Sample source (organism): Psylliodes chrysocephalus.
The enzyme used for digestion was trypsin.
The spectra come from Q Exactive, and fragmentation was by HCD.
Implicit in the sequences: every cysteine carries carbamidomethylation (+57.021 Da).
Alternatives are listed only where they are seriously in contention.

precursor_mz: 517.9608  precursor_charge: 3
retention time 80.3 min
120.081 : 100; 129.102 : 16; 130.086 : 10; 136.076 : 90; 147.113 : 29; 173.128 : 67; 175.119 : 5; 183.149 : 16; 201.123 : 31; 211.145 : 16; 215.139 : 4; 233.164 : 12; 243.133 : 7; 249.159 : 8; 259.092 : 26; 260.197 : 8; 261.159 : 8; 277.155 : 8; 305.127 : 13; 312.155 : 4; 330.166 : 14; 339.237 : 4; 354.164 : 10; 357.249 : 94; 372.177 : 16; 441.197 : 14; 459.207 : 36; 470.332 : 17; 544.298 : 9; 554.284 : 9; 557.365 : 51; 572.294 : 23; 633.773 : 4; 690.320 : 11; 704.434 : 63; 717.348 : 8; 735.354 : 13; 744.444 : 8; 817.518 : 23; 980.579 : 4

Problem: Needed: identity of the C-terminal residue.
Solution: That is lysine (K).

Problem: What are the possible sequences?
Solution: SLEEIYLFSLPIK 0.99

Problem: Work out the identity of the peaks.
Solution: {"y1": 147.11, "y2": 260.20, "y3": 357.25, "y4": 470.33, "y5": 557.37, "y6": 704.43, "y7": 817.52, "y8": 980.58, "b2": 201.12, "b3": 330.17, "b4": 459.21, "b5": 572.29, "b6": 735.35, "y1-H2O": 129.10, "y1-NH3": 130.09, "y3-H2O": 339.24, "b3-H2O": 312.16, "b4-H2O": 441.20, "b5-H2O": 554.28, "b6-H2O": 717.35, "a2": 173.13, "a5": 544.30, "int(LP-CO)": 183.15, "int(LP)": 211.15, "int(LE-CO)": 215.14, "int(LF-CO)": 233.16, "int(LE)": 243.13, "int(IY-CO)": 249.16, "int(EE)": 259.09, "int(LF)": 261.16, "int(IY)": 277.16, "int(LEE-H2O)": 354.16, "int(LEE)": 372.18, "Imm-F": 120.08, "Imm-Y": 136.08}

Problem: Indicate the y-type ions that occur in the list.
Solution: y1, y2, y3, y4, y5, y6, y7 and y8.

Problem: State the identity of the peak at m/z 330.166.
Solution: m/z 330.166 is labelled b3, which refers to the first 3 residues (SLE), charge 1+.